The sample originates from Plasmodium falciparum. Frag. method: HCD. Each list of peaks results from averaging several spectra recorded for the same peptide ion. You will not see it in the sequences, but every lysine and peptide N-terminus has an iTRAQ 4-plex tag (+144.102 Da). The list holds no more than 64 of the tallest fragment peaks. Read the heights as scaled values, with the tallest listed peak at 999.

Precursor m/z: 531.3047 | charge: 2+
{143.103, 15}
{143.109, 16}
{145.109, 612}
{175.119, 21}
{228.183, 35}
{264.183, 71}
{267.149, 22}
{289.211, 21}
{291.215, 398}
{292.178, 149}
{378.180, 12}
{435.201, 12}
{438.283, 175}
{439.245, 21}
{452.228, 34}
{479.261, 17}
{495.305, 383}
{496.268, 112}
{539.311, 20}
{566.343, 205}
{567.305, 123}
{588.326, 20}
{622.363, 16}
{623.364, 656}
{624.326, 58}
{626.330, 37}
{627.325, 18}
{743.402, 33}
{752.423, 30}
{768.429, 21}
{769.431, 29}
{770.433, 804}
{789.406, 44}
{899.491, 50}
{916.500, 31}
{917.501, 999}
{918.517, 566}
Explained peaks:
ion	m/z
cleaved tag	145.11
a1+	264.18
y1+	291.22
b1+	292.18
y2+	438.28
b2+	439.25
y3+	495.31
b3+	496.27
a4+	539.31
y4+	566.34
b4+	567.31
y5+	623.36
b5+	624.33
y6+	770.43
First choice: FFGAGFK, probability 99%
Mods: only the fixed ones
Calculated mass: 1060.5949 Da
Bonds covered: 6 of 6
Order taken from the database: none